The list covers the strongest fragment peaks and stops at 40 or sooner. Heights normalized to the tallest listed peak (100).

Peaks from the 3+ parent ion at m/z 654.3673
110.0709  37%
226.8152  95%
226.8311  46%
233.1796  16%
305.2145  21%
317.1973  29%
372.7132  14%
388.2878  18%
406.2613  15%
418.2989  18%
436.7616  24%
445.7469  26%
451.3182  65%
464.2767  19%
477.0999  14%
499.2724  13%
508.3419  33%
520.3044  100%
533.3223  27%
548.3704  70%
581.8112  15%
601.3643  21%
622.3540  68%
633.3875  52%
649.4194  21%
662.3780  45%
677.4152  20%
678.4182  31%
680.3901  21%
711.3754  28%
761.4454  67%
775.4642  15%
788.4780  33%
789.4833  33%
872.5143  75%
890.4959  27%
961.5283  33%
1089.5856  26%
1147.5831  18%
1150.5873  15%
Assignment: (+304.21)-TNLQEAQPLGN(-17.03)GK(+304.21) (75%)
Measured neutral mass: 1960.080 Da
Assigned peaks:
110.0709  37% = ?
226.8152  95% = ?
226.8311  46% = ?
233.1796  16% = ?
305.2145  21% = cleaved tag
317.1973  29% = ?
372.7132  14% = ?
388.2878  18% = ?
406.2613  15% = b1
418.2989  18% = ?
436.7616  24% = y6^2+
445.7469  26% = ?
451.3182  65% = y1
464.2767  19% = ?
477.0999  14% = ?
499.2724  13% = ?
508.3419  33% = y2
520.3044  100% = b2
533.3223  27% = ?
548.3704  70% = ?
581.8112  15% = ?
601.3643  21% = ?
622.3540  68% = ?
633.3875  52% = b3
649.4194  21% = ?
662.3780  45% = y4
677.4152  20% = ?
678.4182  31% = ?
680.3901  21% = ?
711.3754  28% = ?
761.4454  67% = b4
775.4642  15% = y5
788.4780  33% = ?
789.4833  33% = ?
872.5143  75% = y6
890.4959  27% = b5
961.5283  33% = b6
1089.5856  26% = b7
1147.5831  18% = ?
1150.5873  15% = ?

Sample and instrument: Peptides were produced with trypsin as the protease. Which instrument? Orbitrap Fusion Lumos.